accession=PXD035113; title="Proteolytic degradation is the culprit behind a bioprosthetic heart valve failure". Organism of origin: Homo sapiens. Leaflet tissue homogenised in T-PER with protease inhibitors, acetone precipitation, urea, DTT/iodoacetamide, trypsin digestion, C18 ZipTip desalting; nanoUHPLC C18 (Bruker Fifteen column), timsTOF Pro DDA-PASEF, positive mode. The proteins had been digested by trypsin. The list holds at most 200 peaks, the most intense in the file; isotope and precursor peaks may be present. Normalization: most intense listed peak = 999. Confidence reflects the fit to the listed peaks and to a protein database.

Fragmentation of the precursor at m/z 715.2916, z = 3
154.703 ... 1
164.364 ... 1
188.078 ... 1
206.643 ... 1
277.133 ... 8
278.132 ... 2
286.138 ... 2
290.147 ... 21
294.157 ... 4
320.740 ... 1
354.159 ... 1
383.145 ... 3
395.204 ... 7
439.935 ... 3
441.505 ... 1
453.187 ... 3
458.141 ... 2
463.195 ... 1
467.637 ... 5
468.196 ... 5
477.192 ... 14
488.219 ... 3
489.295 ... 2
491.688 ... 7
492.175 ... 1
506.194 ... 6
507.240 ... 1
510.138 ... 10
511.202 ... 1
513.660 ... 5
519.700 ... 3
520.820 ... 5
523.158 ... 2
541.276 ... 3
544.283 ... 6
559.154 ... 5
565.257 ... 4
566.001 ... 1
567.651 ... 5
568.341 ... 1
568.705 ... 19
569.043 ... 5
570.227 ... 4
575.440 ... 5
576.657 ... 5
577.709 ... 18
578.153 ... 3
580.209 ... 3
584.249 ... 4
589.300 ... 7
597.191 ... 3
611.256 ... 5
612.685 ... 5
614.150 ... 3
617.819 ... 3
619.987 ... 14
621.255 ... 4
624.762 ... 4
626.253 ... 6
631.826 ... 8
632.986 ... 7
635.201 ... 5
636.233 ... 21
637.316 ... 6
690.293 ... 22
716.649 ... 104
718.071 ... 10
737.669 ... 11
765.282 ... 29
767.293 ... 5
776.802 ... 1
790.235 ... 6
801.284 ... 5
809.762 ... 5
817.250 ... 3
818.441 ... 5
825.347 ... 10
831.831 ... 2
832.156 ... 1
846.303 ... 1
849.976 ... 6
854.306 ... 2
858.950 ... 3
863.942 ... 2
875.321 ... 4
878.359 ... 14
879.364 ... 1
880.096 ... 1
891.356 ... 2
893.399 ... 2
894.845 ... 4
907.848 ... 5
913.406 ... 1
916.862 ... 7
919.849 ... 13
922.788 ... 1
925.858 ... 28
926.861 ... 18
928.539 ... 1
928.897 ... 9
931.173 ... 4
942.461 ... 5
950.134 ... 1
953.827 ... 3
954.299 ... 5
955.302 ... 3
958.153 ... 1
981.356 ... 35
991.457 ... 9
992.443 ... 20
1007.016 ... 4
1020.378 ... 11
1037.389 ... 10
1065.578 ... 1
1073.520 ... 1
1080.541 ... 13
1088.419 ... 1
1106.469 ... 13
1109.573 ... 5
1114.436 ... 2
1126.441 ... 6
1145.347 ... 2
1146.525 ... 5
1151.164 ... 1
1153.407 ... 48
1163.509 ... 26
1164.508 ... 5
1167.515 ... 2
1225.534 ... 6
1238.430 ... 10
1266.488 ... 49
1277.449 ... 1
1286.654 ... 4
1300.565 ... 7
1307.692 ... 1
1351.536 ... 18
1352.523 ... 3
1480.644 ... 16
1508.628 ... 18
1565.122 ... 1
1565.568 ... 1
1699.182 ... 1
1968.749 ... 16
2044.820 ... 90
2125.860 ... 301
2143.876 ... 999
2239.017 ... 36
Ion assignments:
290.147	y2 +DR
636.233	y5 +C[Carbamidomethyl]AD
765.282	y6 +E
383.145	y6^2+
878.359	y7 +L
991.457	y8 +L
1106.469	y9 +D
1163.509	y10 +G
1300.565	y11 +H
875.321	y14^2+ +EC[Carbamidomethyl]C[Carbamidomethyl]
925.858	y15^2+ +T
294.157	b2 +[Carbamidomethyl]-VH
395.204	b3 +T
981.356	b7
519.700	b8^2+ +G
1153.407	b9 +D
1266.488	b10 +L
690.293	b11^2+ +L
1508.628	b12 +E
916.862	y15-18^2+
1020.378	b8-18
879.364	y7 iso1
1164.508	y10 iso1
Top candidate: [Carbamidomethyl]-VHTEC[Carbamidomethyl]C[Carbamidomethyl]HGDLLEC[Carbamidomethyl]ADDR
Certainty: fair, 65%
Not ruled out: VH[Carbamidomethyl]TEC[Carbamidomethyl]C[Carbamidomethyl]HGDLLEC[Carbamidomethyl]ADDR - speculative, 20%; none of these - speculative, 15%
Species: Homo sapiens
Neutral mass: 2142.853 Da